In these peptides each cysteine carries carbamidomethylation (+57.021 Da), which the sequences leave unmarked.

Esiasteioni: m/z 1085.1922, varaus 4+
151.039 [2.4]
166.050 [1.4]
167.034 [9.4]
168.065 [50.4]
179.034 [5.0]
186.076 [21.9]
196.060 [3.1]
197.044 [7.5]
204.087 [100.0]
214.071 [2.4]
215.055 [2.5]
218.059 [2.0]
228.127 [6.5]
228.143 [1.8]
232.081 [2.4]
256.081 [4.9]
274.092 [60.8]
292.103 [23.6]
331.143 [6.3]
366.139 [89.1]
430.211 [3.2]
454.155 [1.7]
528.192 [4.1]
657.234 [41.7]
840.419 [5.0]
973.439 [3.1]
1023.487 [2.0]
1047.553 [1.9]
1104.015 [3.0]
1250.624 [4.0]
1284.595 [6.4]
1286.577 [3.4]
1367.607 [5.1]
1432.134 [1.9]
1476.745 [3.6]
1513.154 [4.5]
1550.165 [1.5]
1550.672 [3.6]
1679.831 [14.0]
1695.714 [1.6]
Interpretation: CGLVPVLAENYN(+2861.00)K [0.90]
Molecular formula: C174H281N25O99S
Calculated mass: 4336.7443 Da
Mass error: -1.1 ppm
Explained intensity: 83%
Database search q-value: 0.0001
Measured neutral mass: 4336.740 Da
Residues whose order the peaks leave open: C1-G2, P5-K13
Identified fragments: 204.087 HexNAc oxonium, 366.139 HexHexNAc oxonium, 274.092 NeuAc-H2O oxonium, 168.065 HexNAc-2H2O oxonium, 657.234 HexHexNAcNeuAc oxonium, 292.103 NeuAc oxonium, 186.076 HexNAc-H2O oxonium, 1679.831 Y1+, 331.143 b3+, 840.419 Y1++, 528.192 Hex2HexNAc oxonium, 1476.745 Y0+, 430.211 b4+, 1104.015 Y4++, 218.059 b2+, 1047.553 y9+

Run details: The proteins underwent trypsin digestion. For these spectra the fragmentation method was HCD.